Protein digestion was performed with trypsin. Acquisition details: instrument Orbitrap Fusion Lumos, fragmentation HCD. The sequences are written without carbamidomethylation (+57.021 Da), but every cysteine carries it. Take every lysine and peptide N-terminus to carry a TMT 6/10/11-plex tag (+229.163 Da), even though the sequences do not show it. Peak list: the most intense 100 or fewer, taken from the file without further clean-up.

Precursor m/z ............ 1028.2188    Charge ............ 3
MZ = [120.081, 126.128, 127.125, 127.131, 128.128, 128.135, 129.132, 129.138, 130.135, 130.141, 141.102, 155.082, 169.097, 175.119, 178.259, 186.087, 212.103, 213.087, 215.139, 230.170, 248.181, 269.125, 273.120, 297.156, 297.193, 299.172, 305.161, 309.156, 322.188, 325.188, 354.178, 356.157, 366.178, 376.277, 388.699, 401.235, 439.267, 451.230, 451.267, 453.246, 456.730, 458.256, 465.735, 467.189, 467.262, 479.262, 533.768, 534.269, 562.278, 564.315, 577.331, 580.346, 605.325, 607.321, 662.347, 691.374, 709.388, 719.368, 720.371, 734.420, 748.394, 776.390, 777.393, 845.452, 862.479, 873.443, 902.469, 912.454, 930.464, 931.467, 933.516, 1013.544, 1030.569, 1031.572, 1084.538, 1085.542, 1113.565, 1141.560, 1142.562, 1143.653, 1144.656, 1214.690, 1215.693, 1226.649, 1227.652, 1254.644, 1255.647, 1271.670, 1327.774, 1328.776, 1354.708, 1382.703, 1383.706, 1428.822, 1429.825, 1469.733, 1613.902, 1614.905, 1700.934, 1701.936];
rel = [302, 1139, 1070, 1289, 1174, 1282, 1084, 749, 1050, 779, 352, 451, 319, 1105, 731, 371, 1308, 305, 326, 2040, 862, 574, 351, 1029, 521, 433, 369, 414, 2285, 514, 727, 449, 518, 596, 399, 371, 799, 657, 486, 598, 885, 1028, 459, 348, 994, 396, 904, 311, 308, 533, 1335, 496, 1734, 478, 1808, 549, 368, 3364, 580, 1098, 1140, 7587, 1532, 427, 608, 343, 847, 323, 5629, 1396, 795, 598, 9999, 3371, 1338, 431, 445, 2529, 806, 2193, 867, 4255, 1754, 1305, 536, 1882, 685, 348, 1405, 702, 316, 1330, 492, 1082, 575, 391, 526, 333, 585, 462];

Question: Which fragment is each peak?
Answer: 1030.569 (y9); 776.390 (b8); 930.464 (b10); 1214.690 (y11); 1031.572 (y9 M+1); 719.368 (b7); 1141.560 (b13); 322.188 (y2); 1143.653 (y10); 230.170 (whole tag); 1254.644 (b14); 662.347 (b6); 1215.693 (y11 M+1); 605.325 (b5); 777.393 (b8 M+1); 1327.774 (y12); 931.467 (b10 M+1); 1084.538 (b12); 577.331 (a5); 1382.703 (b15); 212.103 (internal GGP); 1226.649 (a14); 127.131 (reporter); 128.135 (reporter); 128.128 (reporter); 748.394 (a8); 126.128 (reporter); 175.119 (y1); 734.420 (y6); 129.132 (reporter); 1428.822 (y13); 127.125 (reporter); 130.135 (reporter); 297.156 (internal PAQ); 458.256 (b4); 467.262 (y8(2+)); 1144.656 (y10 M+1); 902.469 (a10); 1142.562 (b13 M+1); 933.516 (y8); 130.141 (reporter); 129.138 (reporter); 354.178 (internal PAQG); 1328.776 (y12 M+1); 1255.647 (b14 M+1); 451.230 (y3); 862.479 (y7); 453.246 (internal PGGLQ); 1013.544 (y9-NH3); 1700.934 (y16); 720.371 (b7 M+1); 1429.825 (y13 M+1); 269.125 (internal GGGP); 691.374 (a7); 1227.652 (a14 M+1); 564.315 (y4); 1613.902 (y15); 366.178 (internal PGPGG); 325.188 (internal PGGL); 580.346 (internal PAQGLI); 1383.706 (b15 M+1); 1701.936 (y16 M+1); 155.082 (internal GP); 1113.565 (a13); 299.172 (internal GLQ); 1085.542 (b12 M+1); 845.452 (y7-NH3); 309.156 (internal GPGP); 479.262 (internal PGPGGL); 1469.733 (b16); 186.087 (internal GQ); 401.235 (b3); 305.161 (y2-NH3); 141.102 (internal PA-CO); 273.120 (internal QSG); 873.443 (b9); 1614.905 (y15 M+1); 215.139 (internal TI); 912.454 (b10-H2O); 169.097 (internal PA); 1354.708 (a15); 120.081 (Imm-F)

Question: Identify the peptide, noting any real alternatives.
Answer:
* GGGGFGGGPGPGGLQSGQTIALPAQGLIEFR	99%

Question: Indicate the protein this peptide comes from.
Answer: Purine rich element binding protein B (A0A8C2L9N9), residues 156 to 186; the same sequence is also encoded elsewhere (other genes: 2).